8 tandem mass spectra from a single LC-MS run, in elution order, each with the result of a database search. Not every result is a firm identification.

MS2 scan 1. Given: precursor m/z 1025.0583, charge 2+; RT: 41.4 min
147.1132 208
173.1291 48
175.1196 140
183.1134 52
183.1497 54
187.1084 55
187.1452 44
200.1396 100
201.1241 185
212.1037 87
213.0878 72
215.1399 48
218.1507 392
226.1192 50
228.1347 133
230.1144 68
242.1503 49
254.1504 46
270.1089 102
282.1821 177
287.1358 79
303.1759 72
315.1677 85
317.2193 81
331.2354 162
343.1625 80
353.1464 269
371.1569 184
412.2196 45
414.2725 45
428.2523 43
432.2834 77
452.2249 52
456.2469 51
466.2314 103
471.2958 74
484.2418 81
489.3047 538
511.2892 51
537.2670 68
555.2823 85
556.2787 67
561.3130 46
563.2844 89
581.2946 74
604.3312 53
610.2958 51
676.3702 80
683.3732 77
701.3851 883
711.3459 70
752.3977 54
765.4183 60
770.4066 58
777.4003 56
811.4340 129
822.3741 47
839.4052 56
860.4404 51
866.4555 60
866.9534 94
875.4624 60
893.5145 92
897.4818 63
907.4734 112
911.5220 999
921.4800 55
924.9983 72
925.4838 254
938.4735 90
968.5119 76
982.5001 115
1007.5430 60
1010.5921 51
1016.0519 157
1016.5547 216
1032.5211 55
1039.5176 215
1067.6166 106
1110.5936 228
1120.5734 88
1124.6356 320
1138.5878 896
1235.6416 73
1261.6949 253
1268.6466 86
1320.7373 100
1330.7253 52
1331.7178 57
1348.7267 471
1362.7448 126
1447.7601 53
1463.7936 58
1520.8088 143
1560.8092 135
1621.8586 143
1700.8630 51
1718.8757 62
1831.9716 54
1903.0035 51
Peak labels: -
Best hit: unknown

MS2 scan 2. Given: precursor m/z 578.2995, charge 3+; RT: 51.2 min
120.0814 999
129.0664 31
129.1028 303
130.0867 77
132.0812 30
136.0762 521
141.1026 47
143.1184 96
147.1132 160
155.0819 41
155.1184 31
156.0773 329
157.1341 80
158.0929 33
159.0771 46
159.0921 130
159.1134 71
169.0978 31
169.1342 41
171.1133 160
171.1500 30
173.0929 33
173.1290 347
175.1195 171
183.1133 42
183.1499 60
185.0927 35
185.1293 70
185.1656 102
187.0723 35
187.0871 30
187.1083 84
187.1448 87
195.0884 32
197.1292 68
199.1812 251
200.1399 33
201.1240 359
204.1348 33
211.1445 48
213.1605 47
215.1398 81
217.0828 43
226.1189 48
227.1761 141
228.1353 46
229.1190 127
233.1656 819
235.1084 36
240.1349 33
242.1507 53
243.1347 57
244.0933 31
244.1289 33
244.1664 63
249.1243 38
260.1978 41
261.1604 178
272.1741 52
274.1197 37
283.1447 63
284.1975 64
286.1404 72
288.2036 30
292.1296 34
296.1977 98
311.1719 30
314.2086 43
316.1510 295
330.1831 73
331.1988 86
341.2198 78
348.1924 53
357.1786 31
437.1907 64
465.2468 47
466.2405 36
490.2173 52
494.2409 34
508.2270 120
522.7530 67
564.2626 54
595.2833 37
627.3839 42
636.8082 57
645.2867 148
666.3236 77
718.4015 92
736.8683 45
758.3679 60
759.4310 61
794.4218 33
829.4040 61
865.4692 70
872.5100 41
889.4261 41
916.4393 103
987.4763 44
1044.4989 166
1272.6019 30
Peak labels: 120.0814 -> F immonium | 156.0773 -> y1 | 233.1656 -> a2 | 242.1507 -> internal LGA | 261.1604 -> b2 | 286.1404 -> internal DLG | 296.1977 -> internal ISL-H2O | 314.2086 -> internal ISL | 316.1510 -> internal SLD | 330.1831 -> b3-H2O | 348.1924 -> b3 | 357.1786 -> internal DLGA | 437.1907 -> y4 | 490.2173 -> y5-H2O | 494.2409 -> y10^2 | 508.2270 -> y5 | 522.7530 -> y11^2 | 636.8082 -> y13^2 | 645.2867 -> y6 | 736.8683 -> y15^2 | 758.3679 -> y7 | 829.4040 -> y8 | 916.4393 -> y9 | 987.4763 -> y10 | 1044.4989 -> y11 | 1272.6019 -> y13
Best hit: FISLDLGASALHASGHH
Conf.: 0.75
Could also be: anything else (0.25)

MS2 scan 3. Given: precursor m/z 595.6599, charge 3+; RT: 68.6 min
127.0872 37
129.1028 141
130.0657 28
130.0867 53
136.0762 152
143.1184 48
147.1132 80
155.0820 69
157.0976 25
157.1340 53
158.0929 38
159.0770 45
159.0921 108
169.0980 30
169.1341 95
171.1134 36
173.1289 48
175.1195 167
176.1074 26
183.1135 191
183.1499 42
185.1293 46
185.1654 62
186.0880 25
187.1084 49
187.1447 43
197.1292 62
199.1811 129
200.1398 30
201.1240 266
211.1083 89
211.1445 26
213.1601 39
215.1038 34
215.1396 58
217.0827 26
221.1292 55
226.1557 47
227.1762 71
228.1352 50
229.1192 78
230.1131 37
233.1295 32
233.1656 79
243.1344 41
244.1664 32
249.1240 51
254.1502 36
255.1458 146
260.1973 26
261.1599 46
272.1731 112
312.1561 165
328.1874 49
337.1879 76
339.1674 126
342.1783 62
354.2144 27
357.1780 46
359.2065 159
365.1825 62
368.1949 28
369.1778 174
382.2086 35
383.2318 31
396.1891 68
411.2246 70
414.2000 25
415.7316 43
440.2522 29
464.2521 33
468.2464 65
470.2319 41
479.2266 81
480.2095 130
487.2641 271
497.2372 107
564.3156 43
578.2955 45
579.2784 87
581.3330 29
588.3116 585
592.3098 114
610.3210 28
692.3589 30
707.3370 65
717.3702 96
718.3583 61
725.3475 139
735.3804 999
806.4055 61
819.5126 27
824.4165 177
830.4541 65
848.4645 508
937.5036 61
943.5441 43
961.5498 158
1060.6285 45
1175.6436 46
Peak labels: -
Best hit: no peptide assigned

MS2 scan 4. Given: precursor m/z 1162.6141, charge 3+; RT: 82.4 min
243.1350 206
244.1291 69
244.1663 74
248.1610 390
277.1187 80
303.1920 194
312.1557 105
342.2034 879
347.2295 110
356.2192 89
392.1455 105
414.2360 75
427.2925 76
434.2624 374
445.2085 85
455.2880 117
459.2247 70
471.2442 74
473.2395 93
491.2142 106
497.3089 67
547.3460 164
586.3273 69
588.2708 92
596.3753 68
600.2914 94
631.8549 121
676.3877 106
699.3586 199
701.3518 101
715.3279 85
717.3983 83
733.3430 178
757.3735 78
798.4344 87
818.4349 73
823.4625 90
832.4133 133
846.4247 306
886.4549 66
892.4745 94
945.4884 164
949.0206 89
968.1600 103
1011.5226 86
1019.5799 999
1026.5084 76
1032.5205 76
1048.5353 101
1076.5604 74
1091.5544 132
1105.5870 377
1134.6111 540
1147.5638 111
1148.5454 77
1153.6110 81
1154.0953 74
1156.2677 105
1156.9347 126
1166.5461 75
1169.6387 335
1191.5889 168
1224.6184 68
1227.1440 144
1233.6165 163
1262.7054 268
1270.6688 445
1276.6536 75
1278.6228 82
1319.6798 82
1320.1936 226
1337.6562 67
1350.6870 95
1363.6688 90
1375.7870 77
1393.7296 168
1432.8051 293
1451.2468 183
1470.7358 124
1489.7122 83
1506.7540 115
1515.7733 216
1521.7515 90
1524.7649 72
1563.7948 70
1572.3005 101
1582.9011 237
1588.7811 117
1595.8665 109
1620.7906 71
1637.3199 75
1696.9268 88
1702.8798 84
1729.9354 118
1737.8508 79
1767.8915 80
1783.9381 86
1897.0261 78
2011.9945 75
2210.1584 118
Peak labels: 248.1610 -> y2 | 312.1557 -> internal DPV | 347.2295 -> y3 | 356.2192 -> internal LEI | 392.1455 -> internal EDF | 414.2360 -> internal GLKD | 434.2624 -> y4 | 459.2247 -> internal DPVF | 473.2395 -> internal PVFE | 491.2142 -> internal EDFV | 547.3460 -> y5 | 586.3273 -> internal PVFEI | 631.8549 -> y11^2 | 676.3877 -> y6 | 798.4344 -> y14^2 | 823.4625 -> y7 | 945.4884 -> b17^2 | 1019.5799 -> y9 | 1134.6111 -> y10 | 1156.2677 -> precursor-H2O^3 | 1224.6184 -> b22-H2O^2 | 1233.6165 -> b22^2 | 1262.7054 -> y11 | 1375.7870 -> y12 | 1432.8051 -> y13 | 1595.8665 -> y14
Best hit: TLEIEDFVSDKPTDLSVYGLKDPVFEISVTK isolated at M+1
Conf.: 0.90
Could also be: -

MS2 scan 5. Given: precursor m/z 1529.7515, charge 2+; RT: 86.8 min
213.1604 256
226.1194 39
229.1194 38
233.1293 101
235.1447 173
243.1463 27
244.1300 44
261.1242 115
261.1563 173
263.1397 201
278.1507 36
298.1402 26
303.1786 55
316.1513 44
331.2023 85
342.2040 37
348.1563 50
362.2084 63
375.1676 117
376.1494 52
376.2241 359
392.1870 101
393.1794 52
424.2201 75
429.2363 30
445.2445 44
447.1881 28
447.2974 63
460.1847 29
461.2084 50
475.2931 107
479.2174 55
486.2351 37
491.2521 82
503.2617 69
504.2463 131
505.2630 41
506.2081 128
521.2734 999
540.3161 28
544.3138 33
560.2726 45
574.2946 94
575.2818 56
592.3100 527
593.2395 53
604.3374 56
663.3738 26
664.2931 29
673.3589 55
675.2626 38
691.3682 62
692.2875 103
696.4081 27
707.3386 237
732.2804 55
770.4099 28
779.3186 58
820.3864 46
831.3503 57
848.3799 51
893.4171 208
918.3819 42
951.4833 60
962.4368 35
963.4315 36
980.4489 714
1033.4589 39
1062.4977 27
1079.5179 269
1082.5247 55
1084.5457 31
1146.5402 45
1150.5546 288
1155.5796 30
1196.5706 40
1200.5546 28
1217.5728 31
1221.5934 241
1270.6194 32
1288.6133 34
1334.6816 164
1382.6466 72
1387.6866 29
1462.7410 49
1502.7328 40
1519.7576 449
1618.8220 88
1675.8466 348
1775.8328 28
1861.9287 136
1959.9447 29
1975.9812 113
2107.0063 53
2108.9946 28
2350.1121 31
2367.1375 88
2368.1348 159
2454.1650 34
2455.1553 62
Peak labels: 213.1604 -> b2 | 229.1194 -> internal VE | 233.1293 -> internal PY-CO | 243.1463 -> y2-H2O | 244.1300 -> y2-NH3 | 261.1242 -> internal PY | 261.1563 -> y2 | 298.1402 -> internal VES-H2O | 316.1513 -> internal VES | 375.1676 -> internal PYN | 424.2201 -> y3 | 447.1881 -> internal DAPY | 460.1847 -> internal SWDA | 503.2617 -> y4-H2O | 504.2463 -> y4-NH3 | 521.2734 -> y4 | 575.2818 -> y5-NH3 | 592.3100 -> y5 | 707.3386 -> y6 | 770.4099 -> b7-H2O | 893.4171 -> y7 | 951.4833 -> b8 | 962.4368 -> y8-H2O | 963.4315 -> y8-NH3 | 980.4489 -> y8 | 1062.4977 -> y9-NH3 | 1079.5179 -> y9 | 1082.5247 -> b9 | 1150.5546 -> y10 | 1196.5706 -> b10 | 1221.5934 -> y11 | 1334.6816 -> y12 | 1382.6466 -> b11 | 1462.7410 -> y13 | 1502.7328 -> y14-NH3 | 1519.7576 -> y14 | 1618.8220 -> y15 | 1675.8466 -> y16 | 1861.9287 -> y17 | 1975.9812 -> y18 | 2107.0063 -> y19
Best hit: LVFVESP(+15.99)YMNWGVGQLAAVSWDAPYNK isolated at M+1
Conf.: 0.75
Could also be: LVFVESPYM(+15.99)NWGVGQLAAVSWDAPYNK isolated at M+1 (0.25)
Same sequence; the site is what is uncertain.

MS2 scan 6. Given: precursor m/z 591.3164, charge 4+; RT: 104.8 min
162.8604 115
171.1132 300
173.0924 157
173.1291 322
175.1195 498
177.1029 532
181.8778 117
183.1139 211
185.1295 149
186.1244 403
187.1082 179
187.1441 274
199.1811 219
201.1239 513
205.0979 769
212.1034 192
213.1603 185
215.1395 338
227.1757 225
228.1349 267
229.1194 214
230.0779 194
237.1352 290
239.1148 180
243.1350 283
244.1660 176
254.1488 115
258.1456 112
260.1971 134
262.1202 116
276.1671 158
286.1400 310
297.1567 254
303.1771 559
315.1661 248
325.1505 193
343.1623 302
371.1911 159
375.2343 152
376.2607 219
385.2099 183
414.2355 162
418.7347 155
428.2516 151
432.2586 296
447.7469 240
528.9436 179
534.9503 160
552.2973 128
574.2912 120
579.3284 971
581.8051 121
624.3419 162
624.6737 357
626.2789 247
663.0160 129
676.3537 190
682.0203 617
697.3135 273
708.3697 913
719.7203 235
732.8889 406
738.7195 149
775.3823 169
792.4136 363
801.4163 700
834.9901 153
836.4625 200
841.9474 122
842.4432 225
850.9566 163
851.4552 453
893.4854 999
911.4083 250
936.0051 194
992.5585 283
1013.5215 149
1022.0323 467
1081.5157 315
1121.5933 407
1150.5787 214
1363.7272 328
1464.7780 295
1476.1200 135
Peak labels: 171.1132 -> internal GL | 173.1291 -> internal VT-CO | 175.1195 -> y1 | 177.1029 -> a2 | 183.1139 -> internal VT-H2O | 186.1244 -> internal GK | 187.1441 -> internal TL-CO | 201.1239 -> internal VT | 205.0979 -> b2 | 213.1603 -> internal IV | 215.1395 -> internal TL | 228.1349 -> internal GLG | 229.1194 -> internal EV | 230.0779 -> internal GDG | 237.1352 -> internal VH | 239.1148 -> internal HT | 243.1350 -> internal LE | 258.1456 -> internal KE | 276.1671 -> y2 | 286.1400 -> internal LGD | 297.1567 -> internal GKE-H2O | 315.1661 -> internal GKE | 343.1623 -> internal GLGD | 375.2343 -> y3 | 385.2099 -> internal DGIV | 414.2355 -> internal EVGK | 418.7347 -> y7^2 | 432.2586 -> y4 | 552.2973 -> y10-H2O^2 | 579.3284 -> y5 | 624.3419 -> y17^3 | 624.6737 -> y17^3 13C | 708.3697 -> y6 | 732.8889 -> y13^2 | 792.4136 -> y14-H2O^2 | 801.4163 -> y14^2 | 836.4625 -> y7 | 841.9474 -> y15-H2O^2 | 842.4432 -> y15-NH3^2 | 850.9566 -> y15^2 | 851.4552 -> y15^2 13C | 893.4854 -> y8 | 936.0051 -> y17^2 | 992.5585 -> y9 | 1013.5215 -> y19-NH3^2 | 1022.0323 -> y19^2 | 1121.5933 -> y10 | 1363.7272 -> y12 | 1464.7780 -> y13
Best hit: FGLGDGIVHTLEEVGKEFGVTR isolated at M+2
Conf.: 0.99
Could also be: -

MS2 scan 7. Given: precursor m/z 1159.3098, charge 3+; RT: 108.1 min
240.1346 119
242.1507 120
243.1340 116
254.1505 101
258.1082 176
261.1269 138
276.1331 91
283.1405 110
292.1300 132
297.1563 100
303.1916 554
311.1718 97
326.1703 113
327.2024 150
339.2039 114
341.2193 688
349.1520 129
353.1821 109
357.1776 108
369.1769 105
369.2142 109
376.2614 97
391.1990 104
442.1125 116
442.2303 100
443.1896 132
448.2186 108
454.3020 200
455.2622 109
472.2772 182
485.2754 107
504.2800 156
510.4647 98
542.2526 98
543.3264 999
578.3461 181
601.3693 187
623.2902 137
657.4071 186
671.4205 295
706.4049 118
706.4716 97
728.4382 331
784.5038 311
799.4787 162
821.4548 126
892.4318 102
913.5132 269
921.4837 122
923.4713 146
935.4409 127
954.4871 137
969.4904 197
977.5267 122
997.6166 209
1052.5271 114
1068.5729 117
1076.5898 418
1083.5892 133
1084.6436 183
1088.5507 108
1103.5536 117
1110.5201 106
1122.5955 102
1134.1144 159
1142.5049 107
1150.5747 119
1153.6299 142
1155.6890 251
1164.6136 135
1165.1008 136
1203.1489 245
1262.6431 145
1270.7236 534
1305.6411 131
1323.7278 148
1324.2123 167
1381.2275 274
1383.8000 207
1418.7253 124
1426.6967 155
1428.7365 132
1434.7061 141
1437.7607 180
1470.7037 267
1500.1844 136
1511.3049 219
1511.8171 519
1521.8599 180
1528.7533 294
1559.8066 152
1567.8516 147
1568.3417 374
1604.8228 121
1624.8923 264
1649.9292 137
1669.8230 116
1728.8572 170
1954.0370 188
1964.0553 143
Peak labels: 242.1507 -> internal GAI | 258.1082 -> internal GAE | 327.2024 -> y6-H2O^2 | 341.2193 -> b3 | 357.1776 -> internal GAID | 369.2142 -> internal PALS | 454.3020 -> b4 | 543.3264 -> y5 | 578.3461 -> y11^2 | 601.3693 -> b5 | 671.4205 -> y6 | 784.5038 -> y7 | 977.5267 -> y21^2 | 997.6166 -> y9 | 1083.5892 -> y23^2 | 1084.6436 -> y10 | 1134.1144 -> y24^2 | 1155.6890 -> y11 | 1270.7236 -> y12 | 1323.7278 -> y27^2 | 1381.2275 -> y28^2 | 1383.8000 -> y13 | 1437.7607 -> y29^2 | 1511.3049 -> y30^2 | 1511.8171 -> y30^2 13C | 1521.8599 -> b13 | 1567.8516 -> y31^2 | 1568.3417 -> y31^2 13C | 1649.9292 -> b15 | 1954.0370 -> y21 | 1964.0553 -> b19
Best hit: NIILFIDELHTLVGAGGAEGAIDASNVLKPALSR isolated at M+1
Conf.: 0.99
Could also be: -

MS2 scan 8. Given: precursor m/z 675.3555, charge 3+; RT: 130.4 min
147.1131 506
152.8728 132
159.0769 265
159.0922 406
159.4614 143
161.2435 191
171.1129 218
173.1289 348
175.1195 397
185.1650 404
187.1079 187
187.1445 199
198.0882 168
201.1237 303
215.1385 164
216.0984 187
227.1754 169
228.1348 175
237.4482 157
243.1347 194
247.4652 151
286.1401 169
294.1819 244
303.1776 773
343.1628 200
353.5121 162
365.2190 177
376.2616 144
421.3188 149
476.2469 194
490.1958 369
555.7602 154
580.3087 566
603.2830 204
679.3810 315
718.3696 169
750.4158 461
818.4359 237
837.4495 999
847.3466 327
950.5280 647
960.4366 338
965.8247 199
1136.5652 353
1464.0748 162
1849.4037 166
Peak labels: 147.1131 -> y1 | 159.0769 -> internal SA | 171.1129 -> internal AV | 173.1289 -> internal LS-CO | 187.1079 -> a2 | 198.0882 -> internal SQ-H2O | 201.1237 -> internal LS | 215.1385 -> internal LE-CO | 216.0984 -> internal SQ | 227.1754 -> internal LI | 228.1348 -> internal VQ | 243.1347 -> internal LE | 294.1819 -> y2 | 343.1628 -> b3 | 365.2190 -> y3 | 476.2469 -> y4-NH3 | 490.1958 -> b4 | 580.3087 -> y5 | 603.2830 -> b5 | 679.3810 -> y6 | 750.4158 -> y7 | 837.4495 -> y8 | 847.3466 -> b7 | 950.5280 -> y9 | 960.4366 -> b8
Best hit: DVQM(+15.99)LEDLILSAVSQAFK isolated at M+1
Conf.: 0.99
Could also be: -

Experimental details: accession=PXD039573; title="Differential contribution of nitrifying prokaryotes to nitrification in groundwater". Proteins were digested with trypsin. Instrument and fragmentation method: Q Exactive HF, HCD.